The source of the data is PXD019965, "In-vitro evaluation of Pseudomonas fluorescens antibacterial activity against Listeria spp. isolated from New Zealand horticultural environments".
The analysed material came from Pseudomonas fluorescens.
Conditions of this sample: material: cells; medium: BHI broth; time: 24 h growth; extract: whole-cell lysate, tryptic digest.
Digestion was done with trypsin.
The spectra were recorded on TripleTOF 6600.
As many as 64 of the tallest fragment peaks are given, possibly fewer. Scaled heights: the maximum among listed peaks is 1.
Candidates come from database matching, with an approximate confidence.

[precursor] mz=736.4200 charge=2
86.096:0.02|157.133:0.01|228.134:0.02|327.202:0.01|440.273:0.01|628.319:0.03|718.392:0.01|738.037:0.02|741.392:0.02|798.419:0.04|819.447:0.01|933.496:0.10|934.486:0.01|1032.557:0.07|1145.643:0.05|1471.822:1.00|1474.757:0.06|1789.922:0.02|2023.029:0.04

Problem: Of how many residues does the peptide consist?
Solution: Number of residues: 13.

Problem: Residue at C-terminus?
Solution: Arginine (R).

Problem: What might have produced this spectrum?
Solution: LNVLVNTFGKNPR [high, 99%]

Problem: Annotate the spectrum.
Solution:
| m/z | ion |
|---|---|
| 86.096 | Imm-L/I |
| 228.134 | b2 |
| 327.202 | b3 |
| 718.392 | y6 |
| 819.447 | y7 |
| 933.496 | y8 |
| 1032.557 | y9 |
| 1145.643 | y10 |

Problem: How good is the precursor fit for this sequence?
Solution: The computed m/z is 736.4226; the error is therefore -3.6 ppm.

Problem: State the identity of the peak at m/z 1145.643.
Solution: m/z 1145.643 is due to y10, that is, the last 10 residues (LVNTFGKNPR), charge 1+.